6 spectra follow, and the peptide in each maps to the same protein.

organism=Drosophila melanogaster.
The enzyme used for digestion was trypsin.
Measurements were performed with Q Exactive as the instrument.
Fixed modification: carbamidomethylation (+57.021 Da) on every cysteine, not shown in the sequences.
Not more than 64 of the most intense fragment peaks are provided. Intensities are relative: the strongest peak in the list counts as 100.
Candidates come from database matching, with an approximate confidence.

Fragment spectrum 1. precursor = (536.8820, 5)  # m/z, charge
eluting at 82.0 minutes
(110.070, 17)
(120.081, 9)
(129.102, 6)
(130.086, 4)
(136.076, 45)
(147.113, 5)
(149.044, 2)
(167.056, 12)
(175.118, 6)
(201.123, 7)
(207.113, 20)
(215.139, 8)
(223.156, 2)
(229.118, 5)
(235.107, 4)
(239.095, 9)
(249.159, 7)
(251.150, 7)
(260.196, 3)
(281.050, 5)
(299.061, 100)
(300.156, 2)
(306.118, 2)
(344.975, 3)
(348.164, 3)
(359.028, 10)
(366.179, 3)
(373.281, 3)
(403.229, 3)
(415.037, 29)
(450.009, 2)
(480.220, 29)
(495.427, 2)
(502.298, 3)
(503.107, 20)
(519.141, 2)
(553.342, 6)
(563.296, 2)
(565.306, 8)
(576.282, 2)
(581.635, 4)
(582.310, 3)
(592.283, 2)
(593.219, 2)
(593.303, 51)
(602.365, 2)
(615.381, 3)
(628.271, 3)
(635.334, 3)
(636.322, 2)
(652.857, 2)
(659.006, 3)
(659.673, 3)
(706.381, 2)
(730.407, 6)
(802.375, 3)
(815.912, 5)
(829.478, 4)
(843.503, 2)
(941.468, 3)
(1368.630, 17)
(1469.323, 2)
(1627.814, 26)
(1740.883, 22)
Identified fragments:
147.113  y1 +K
260.196  y2 +I
373.281  y3 +I
941.468  y8
652.857  y11^2 +HLL
1627.814  y14 +GEH
1740.883  y15 +L
635.334  y16^3 +Y
659.006  y17^3 +A
251.150  b2 +HI
366.179  b3 +D
480.220  b4 +N
593.303  b5 +I
706.381  b6 +I
129.102  y1-H2O
130.086  y1-NH3
348.164  b3-H2O
576.282  b5-NH3
223.156  a2
565.306  a5
300.156  int. LGE
110.070  imm. H
136.076  imm. Y
Hits:
1) HIDNIIAYLGEHHLLDNSHDIIK, probability 0.99

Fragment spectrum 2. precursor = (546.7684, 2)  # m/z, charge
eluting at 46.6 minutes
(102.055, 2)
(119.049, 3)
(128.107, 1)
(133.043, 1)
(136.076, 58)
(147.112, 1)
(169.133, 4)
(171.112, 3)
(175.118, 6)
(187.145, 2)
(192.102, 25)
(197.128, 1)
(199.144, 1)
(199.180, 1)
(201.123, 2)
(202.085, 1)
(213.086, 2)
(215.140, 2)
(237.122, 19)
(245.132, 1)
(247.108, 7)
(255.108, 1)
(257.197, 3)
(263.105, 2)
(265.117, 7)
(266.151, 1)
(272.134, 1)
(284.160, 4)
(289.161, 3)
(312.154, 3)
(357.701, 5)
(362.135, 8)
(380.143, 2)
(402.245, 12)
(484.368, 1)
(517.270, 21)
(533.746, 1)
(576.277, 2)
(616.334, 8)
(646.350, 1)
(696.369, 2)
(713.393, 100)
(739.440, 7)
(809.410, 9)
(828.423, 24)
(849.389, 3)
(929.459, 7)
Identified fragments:
175.118  y1 +R
289.161  y2 +N
402.245  y3 +I
517.270  y4 +D
616.334  y5 +V
713.393  y6 +P
828.423  y7 +D
929.459  y8 +T
265.117  b2 +YT
380.143  b3 +D
272.134  y2-NH3
696.369  y6-NH3
247.108  b2-H2O
362.135  b3-H2O
237.122  a2
169.133  int. PV-CO
197.128  int. PV
213.086  int. DP
312.154  int. DPV
136.076  imm. Y
Hits:
1) YTDPVDINR, probability 0.99

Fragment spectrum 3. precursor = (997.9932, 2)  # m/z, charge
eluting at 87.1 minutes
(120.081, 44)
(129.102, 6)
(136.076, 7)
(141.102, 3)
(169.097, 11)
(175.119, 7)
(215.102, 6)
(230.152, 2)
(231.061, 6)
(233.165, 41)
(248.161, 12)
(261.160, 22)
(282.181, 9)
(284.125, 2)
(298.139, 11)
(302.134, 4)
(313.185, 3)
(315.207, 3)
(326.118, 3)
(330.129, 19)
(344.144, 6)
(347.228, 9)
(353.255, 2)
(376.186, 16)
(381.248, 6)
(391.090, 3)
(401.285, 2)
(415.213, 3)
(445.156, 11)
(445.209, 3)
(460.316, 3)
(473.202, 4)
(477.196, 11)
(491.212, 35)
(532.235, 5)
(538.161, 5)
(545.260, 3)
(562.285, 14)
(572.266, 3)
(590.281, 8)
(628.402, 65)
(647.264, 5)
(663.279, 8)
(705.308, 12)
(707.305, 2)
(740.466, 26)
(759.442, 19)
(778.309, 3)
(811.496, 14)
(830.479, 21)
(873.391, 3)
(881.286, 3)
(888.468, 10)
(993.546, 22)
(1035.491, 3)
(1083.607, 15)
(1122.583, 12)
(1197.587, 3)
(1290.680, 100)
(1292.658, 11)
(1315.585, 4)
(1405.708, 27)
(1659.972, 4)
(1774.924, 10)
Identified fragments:
248.161  y2 +TK
347.228  y3 +V
460.316  y4 +L
628.402  y6 +PA
759.442  y7 +M
830.479  y8 +A
993.546  y9 +Y
1122.583  y10 +E
1290.680  y12 +PA
1405.708  y13 +D
261.160  b2 +FL
376.186  b3 +D
491.212  b4 +D
590.281  b5 +V
705.308  b6 +D
873.391  b8 +PA
129.102  y1-H2O
230.152  y2-H2O
473.202  b4-H2O
572.266  b5-H2O
233.165  a2
562.285  a5
141.102  int. PA-CO
169.097  int. PA
215.102  int. DV
231.061  int. DD
282.181  int. PAL
284.125  int. DPA
298.139  int. PAE
330.129  int. DDV
344.144  int. LDD
381.248  int. PALV
445.156  int. DDVD
663.279  int. PAEYAM
120.081  imm. F
136.076  imm. Y
Hits:
1) FLDDVDPAEYAMPALVTK, probability 0.99

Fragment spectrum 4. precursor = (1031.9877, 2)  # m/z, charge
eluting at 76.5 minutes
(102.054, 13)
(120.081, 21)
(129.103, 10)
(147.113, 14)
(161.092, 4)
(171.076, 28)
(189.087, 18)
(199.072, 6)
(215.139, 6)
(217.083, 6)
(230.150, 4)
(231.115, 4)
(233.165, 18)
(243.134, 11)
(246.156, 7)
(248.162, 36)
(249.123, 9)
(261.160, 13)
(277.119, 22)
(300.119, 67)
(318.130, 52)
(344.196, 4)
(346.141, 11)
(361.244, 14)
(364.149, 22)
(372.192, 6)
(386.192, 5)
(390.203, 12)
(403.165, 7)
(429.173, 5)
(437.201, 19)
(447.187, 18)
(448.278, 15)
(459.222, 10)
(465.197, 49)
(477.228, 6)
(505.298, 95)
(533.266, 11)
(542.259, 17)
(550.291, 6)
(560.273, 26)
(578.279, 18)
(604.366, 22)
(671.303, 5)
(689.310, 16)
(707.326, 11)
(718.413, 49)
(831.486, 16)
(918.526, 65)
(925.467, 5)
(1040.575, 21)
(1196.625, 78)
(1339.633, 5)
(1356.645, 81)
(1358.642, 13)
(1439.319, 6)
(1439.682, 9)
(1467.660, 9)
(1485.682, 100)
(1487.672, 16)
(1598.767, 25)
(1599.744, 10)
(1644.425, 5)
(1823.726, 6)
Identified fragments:
147.113  y1 +K
248.162  y2 +T
361.244  y3 +I
448.278  y4 +S
505.298  y5 +G
604.366  y6 +V
718.413  y7 +N
831.486  y8 +L
918.526  y9 +S
1196.625  y11 +YD
1356.645  y12 +C
1485.682  y13 +E
1598.767  y14 +L
189.087  b2 +TS
318.130  b3 +E
465.197  b4 +F
578.279  b5 +L
707.326  b6 +E
129.103  y1-H2O
230.150  y2-H2O
1339.633  y12-NH3
1467.660  y13-H2O
171.076  b2-H2O
300.119  b3-H2O
447.187  b4-H2O
560.273  b5-H2O
689.310  b6-H2O
161.092  a2
437.201  a4
550.291  a5
199.072  int. SE-H2O
215.139  int. IT
217.083  int. SE
233.165  int. FL-CO
243.134  int. LE
249.123  int. EF-CO
261.160  int. FL
277.119  int. EF
346.141  int. SEF-H2O
364.149  int. SEF
372.192  int. EFL-H2O
390.203  int. EFL
403.165  int. LEC
102.054  imm. E
120.081  imm. F
Hits:
1) TSEFLECYDSLNVGSITK, probability 0.99

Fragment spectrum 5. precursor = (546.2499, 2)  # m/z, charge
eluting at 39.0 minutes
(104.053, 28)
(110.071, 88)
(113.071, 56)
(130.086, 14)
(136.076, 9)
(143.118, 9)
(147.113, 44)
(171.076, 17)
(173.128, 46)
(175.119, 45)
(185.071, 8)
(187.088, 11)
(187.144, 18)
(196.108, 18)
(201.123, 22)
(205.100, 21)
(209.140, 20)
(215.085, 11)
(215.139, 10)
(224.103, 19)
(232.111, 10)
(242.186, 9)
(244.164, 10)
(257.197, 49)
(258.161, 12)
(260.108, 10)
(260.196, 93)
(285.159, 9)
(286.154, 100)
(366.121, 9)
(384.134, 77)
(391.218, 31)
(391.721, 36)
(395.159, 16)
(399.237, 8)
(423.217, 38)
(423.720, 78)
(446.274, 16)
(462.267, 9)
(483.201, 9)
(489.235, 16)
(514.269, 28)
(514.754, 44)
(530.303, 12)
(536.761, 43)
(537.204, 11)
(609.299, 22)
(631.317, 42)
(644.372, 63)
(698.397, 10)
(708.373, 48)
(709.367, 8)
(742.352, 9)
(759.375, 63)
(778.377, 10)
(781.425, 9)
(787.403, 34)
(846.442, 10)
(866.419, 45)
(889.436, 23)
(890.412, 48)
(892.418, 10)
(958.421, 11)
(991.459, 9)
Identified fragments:
175.119  y1 +R
462.267  y4 +LSS
609.299  y5 +M[Oxidation]
708.373  y6 +V
423.217  y7^2 +H
384.134  b3 +DMH
483.201  b4 +V
644.372  y6-CH4SO
391.218  y7-CH4SO^2
366.121  b3-H2O
104.053  imm. M
110.071  imm. H
Hits:
1) DMHVM[Oxidation]LSSR, probability 0.99
Probably mixed in: VTMQNLNDR [z=2] - b2 201.123, y5 631.317, y6 759.375, y7 890.412, y8 991.459

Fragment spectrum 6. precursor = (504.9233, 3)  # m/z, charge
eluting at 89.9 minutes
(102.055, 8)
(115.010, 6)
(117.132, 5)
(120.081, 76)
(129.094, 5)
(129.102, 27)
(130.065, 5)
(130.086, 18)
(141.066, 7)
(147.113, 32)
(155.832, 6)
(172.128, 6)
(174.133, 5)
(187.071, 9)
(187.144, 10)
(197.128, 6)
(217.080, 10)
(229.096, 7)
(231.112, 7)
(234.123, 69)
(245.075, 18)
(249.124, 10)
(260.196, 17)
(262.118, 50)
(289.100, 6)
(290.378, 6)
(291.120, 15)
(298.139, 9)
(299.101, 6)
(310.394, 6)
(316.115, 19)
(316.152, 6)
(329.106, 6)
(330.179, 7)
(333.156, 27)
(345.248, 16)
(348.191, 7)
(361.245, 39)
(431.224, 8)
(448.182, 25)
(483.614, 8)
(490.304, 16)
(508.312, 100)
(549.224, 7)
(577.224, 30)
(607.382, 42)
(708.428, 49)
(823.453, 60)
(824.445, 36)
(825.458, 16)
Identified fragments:
147.113  y1 +K
260.196  y2 +I
361.245  y3 +T
508.312  y4 +F
607.382  y5 +V
708.428  y6 +T
823.453  y7 +D
262.118  b2 +NF
333.156  b3 +A
448.182  b4 +D
577.224  b5 +E
129.102  y1-H2O
130.086  y1-NH3
490.304  y4-H2O
234.123  a2
187.071  int. AD
217.080  int. DT
231.112  int. FT-H2O
245.075  int. DE
249.124  int. FT
298.139  int. DTV-H2O
316.115  int. ADE
316.152  int. DTV
330.179  int. TVF-H2O
348.191  int. TVF
102.055  imm. E
120.081  imm. F
Hits:
1) NFADEIDTVFTIK, probability 0.99

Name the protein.
GH12158p (anon-WO0140519.42, Q9VFT7).

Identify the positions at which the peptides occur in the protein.
HIDNIIAYLGEHHLLDNSHDIIK (211-233), TSEFLECYDSLNVGSITK (291-308), YTDPVDINR (336-344), NFADEIDTVFTIK (349-361), FLDDVDPAEYAMPALVTK (472-489), DMHVMLSSR (679-687).

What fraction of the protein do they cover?
Coverage: 90 of 728 residues, 12%.